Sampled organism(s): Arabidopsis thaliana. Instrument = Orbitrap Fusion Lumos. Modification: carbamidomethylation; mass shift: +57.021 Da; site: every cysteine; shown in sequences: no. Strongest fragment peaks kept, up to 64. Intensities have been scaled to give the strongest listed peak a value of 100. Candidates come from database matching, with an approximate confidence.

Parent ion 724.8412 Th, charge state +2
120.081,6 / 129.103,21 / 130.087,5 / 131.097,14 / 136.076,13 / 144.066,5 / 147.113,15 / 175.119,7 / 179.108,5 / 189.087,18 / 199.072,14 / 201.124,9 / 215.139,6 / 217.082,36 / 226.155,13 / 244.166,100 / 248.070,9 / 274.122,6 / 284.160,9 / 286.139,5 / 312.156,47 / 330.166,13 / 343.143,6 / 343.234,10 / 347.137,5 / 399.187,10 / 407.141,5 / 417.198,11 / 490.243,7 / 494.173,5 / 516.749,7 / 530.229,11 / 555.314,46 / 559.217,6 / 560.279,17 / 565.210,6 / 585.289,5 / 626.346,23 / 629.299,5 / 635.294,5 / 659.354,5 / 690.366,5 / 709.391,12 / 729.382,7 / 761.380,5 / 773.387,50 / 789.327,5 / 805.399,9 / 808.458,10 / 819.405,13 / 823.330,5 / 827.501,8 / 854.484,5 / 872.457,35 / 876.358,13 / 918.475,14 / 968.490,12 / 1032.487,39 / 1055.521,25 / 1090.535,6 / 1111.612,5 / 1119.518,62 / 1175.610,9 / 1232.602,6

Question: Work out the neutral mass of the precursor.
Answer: 1447.668 Da. Working: subtract the proton mass 1.00728 from the m/z, then multiply by 2.

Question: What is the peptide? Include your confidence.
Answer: DTLSCVM[Oxidation]APDVPK [near certain, 99%]

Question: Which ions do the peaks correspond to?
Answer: y1-H2O+ = 129.10; y1-NH3+ = 130.09; y1+ = 147.11; a2+ = 189.09; b2-H2O+ = 199.07; internal LS = 201.12; internal TL = 215.14; b2+ = 217.08; y2-H2O+ = 226.16; y2+ = 244.17; internal SC = 248.07; b3-H2O+ = 312.16; b3+ = 330.17; y3+ = 343.23; internal SCV = 347.14; b4-H2O+ = 399.19; internal CVM[Oxidation] = 407.14; b4+ = 417.20; internal SCVM[Oxidation] = 494.17; y9++ = 516.75; y5+ = 555.31; b5-H2O+ = 559.22; y6+ = 626.35; y7-CH4SO+ = 709.39; y7+ = 773.39; y8-CH4SO+ = 808.46; b7+ = 823.33; y8+ = 872.46; b8-H2O+ = 876.36; y9-CH4SO+ = 968.49; y9+ = 1032.49; y10-CH4SO+ = 1055.52; y10+ = 1119.52; y11+ = 1232.60

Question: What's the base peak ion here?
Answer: m/z 244.166 is identified as y2+, representing the last 2 residues (PK), charge 1+.

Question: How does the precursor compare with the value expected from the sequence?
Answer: The expected m/z is 724.8416, making the error -0.6 ppm.

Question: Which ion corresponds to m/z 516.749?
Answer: The m/z 516.749 peak is y9++, meaning the last 9 residues (CVMAPDVPK), charge 2+.

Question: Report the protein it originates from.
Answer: Probable 2-oxoacid dependent dioxygenase (GSL-OH, Q9SKK4), residues 147 to 159.